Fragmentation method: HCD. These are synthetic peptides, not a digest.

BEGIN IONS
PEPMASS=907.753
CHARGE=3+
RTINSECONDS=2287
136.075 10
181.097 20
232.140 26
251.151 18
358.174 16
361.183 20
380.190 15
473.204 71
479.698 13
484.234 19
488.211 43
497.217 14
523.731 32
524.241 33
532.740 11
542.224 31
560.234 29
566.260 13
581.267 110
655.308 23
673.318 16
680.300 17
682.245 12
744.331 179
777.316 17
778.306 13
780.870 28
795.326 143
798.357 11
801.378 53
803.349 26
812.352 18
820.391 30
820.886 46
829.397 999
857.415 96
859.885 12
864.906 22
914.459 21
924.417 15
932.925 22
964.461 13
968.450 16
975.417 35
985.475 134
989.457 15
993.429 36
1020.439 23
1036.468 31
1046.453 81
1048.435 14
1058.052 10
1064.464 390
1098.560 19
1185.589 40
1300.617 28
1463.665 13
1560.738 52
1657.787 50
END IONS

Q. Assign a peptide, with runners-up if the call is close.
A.
1. LHEADNDPTAPPYDSIQIYGYEGR (prob. 99%)

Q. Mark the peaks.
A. {"y14 2+": 829.40, "b10": 1064.46, "y6": 744.33, "b7": 795.33, "y8": 985.48, "y5": 581.27, "y7": 857.42, "b10-H2O": 1046.45, "internal-PPYD": 473.20, "y13": 1560.74, "y14": 1657.79, "y14-NH3 2+": 820.89, "b9-H2O 2+": 488.21, "y10": 1185.59, "b9": 993.43, "b9-H2O": 975.42, "y4": 524.24, "b10-H2O 2+": 523.73, "a10": 1036.47, "y14-H2O 2+": 820.39, "internal-PPYDS": 560.23, "y11": 1300.62, "y13 2+": 780.87, "b15-H2O 2+": 803.35, "y2": 232.14, "b17 2+": 932.93, "y3": 361.18, "y3 2+": 181.10, "y9": 1098.56, "y8-H2O 2+": 484.23, "b2": 251.15, "b15 2+": 812.35, "b6": 680.30, "b7-H2O": 777.32, "internal-PPY": 358.17, "internal-PPYDSI": 673.32, "y8-NH3": 968.45, "b18 2+": 989.46, "b3": 380.19, "b9 2+": 497.22, "b7-NH3": 778.31, "b5": 566.26, "b16-H2O 2+": 859.89, "b10 2+": 532.74, "imm. Y": 136.08}